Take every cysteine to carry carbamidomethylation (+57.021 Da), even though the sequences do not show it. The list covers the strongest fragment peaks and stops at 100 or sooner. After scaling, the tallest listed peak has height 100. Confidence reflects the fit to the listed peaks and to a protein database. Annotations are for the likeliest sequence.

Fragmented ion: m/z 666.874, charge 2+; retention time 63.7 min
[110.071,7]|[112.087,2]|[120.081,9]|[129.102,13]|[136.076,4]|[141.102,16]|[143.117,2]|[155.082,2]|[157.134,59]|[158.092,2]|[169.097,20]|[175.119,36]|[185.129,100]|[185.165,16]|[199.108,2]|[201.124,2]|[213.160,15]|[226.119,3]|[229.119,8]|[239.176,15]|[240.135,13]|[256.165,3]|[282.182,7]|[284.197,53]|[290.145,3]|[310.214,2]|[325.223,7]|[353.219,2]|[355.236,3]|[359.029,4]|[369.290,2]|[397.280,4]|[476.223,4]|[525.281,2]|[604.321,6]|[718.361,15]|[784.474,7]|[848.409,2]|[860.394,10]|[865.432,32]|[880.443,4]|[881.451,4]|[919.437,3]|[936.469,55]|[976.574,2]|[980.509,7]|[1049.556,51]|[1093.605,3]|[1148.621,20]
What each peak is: 112.087 [immonium R-17], 120.081 [immonium F], 157.134 [a2], 158.092 [y1-17], 175.119 [y1], 185.129 [b2], 185.165 [internal LV-28], 213.160 [internal LV], 284.197 [b3], 290.145 [y2], 397.280 [b4], 476.223 [y3], 525.281 [y8^2+], 604.321 [y4], 718.361 [y5], 848.409 [y6-17], 865.432 [y6], 919.437 [y7-17], 936.469 [y7], 1049.556 [y8], 1148.621 [y9]
Best candidate: ALVLAFNKWDR
Conf.: 0.99
Modified residues: none; Monoisotopic mass: 1331.7350 Da; Matched intensity: 74%; Bonds covered: 9 of 10

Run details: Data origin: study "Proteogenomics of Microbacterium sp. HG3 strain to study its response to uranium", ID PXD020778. Material from Microbacterium sp. was analysed. Conditions of this sample: strain: HG3. Protease for the digest: trypsin. The mass spectrometer used for acquisition was Q Exactive HF.